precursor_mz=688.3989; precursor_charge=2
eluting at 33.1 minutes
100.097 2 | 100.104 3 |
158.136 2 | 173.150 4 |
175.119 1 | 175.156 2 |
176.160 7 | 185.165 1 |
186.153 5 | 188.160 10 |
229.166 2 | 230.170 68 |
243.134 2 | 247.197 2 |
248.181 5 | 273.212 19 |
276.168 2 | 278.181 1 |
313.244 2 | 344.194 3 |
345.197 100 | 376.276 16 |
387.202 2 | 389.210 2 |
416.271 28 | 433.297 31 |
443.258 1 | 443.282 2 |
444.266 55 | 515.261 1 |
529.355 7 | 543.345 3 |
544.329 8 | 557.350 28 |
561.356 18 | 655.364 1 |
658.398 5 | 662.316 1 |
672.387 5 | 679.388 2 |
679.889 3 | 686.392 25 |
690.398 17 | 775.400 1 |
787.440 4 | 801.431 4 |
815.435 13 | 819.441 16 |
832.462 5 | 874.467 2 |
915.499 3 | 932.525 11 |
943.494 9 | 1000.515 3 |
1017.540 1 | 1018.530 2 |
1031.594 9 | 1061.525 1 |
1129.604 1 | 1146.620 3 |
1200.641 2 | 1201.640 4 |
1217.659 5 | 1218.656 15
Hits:
- (+229.16)-DVIEEQGK(+229.16) 99%
Calculated mass: 1374.7760 Da | Intensity explained: 80% | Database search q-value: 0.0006 | From protein: Ryanodine receptor 1 (Ryr1, E9PZQ0) | Protein positions: 3944-3951 | Observed mass: 1374.783 Da | Order taken from the database: none
Peak identities: 345.20 -> b1, 230.17 -> whole tag, 444.27 -> b2, 433.30 -> y2, 416.27 -> a2, 557.35 -> b3, 686.39 -> b4, 561.36 -> y3, 690.40 -> y4, 819.44 -> y5, 376.28 -> y1, 815.44 -> b5, 932.53 -> y6, 943.49 -> b6, 1031.59 -> y7, 544.33 -> y3-NH3, 529.36 -> a3, 658.40 -> a4, 672.39 -> y4-H2O, 801.43 -> y5-H2O, 787.44 -> a5, 915.50 -> y6-NH3, 543.35 -> y3-H2O, 1000.52 -> b7, 679.89 -> precursor-NH3 2+, 679.39 -> precursor-H2O 2+, 243.13 -> internal-IE

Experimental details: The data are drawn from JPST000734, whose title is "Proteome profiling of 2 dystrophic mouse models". Sampled organism(s): Mus musculus. Sample conditions: strain: C57BL/6 background; material: tibialis anterior muscle; health: mixed: healthy and Duchenne muscular dystrophy models; time: 16 weeks of age; multiplexed genotypes: wild type, mdx, mdx52 (3 mice each); fraction: IEF fraction 23. The protease used was trypsin. Acquired on Q Exactive with HCD.